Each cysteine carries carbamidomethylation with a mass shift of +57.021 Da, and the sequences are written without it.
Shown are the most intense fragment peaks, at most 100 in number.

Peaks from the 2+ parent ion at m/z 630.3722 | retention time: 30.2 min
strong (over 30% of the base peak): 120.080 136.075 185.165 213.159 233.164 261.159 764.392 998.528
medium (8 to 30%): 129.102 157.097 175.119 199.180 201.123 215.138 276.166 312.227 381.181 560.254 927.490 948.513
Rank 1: VLVAIPYIDTR, moderate, 75%; or VLVALPYIDTR, very low, 25%
I/L variants: identical fragment masses.
Neutral mass: 1258.730 Da
What each peak is under the best match: 175.119 y1, 276.166 y2, 764.392 y6, 948.513 y8, 213.159 b2, 312.227 b3, 185.165 a2, 136.075 Y immonium

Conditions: Sample conditions: material: biological traces on historical clothing; extract: SDS-PAGE single band, trypsin digest. The protease used was trypsin. Instrument of acquisition: Orbitrap Astral.